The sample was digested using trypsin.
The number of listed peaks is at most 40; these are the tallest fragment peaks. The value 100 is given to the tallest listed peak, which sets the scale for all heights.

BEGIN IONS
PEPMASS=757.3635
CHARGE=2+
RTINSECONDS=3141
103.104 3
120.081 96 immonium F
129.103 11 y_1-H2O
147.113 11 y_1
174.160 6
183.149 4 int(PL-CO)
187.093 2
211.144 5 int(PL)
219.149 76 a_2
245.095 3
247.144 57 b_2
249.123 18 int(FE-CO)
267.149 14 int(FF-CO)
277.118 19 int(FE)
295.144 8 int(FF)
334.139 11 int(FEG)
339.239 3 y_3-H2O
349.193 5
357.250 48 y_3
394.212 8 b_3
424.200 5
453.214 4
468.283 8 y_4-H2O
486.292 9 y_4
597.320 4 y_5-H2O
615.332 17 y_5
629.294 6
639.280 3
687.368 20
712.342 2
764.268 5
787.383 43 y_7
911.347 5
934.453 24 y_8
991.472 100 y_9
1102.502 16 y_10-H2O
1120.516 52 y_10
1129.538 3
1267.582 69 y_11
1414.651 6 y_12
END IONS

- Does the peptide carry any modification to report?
  Nope.

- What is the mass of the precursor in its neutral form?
  1512.712 Da, which is the difference m/z − 1.00728 multiplied by 2.

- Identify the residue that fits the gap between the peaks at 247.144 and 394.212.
  Delta = 147.068; match: phenylalanine (F) (residue mass 147.068).

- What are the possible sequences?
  {"VFFEGFGDEEPLK": "probable", "VFFEGFGDEEPIK": "outside chance"}

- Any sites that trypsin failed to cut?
  No missed cleavages.

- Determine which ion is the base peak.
  m/z 991.472, ion y_9, the last 9 residues (GFGDEEPLK), charge 1+.